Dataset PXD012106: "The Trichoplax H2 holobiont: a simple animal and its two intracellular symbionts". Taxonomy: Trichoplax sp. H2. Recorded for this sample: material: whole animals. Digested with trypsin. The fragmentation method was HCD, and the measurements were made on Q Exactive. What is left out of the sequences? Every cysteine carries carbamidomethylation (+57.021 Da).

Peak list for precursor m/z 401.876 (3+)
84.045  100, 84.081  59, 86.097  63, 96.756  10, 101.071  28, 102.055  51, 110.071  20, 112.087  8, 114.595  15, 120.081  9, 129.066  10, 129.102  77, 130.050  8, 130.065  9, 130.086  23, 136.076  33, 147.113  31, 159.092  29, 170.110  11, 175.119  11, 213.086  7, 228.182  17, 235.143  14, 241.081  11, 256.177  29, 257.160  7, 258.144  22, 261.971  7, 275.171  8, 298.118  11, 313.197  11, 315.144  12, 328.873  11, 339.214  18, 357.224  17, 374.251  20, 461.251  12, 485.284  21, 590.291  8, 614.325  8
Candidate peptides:
1. RVTQEEWQK, 0.99
Modifications: none | Theoretical neutral mass: 1202.6044 Da | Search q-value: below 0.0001 | From protein: Uncharacterized protein (TRIADDRAFT_64073, B3S2F6) | Stretches of unproven order: R1-V2
Labelled peaks:
mz,ion
147.113,y1 +K
275.171,y2 +Q
461.251,y3 +W
590.291,y4 +E
256.177,b2 +RV
357.224,b3 +T
485.284,b4 +Q
614.325,b5 +E
129.102,y1-H2O
130.086,y1-NH3
257.160,y2-H2O
258.144,y2-NH3
120.081,b2-NH3²⁺
339.214,b3-H2O
170.110,b3-H2O²⁺
228.182,a2
84.045,imm(E-H2O)
84.081,imm(K-NH3)
101.071,imm(Q)
102.055,imm(E)
112.087,imm(R-NH3)
159.092,imm(W)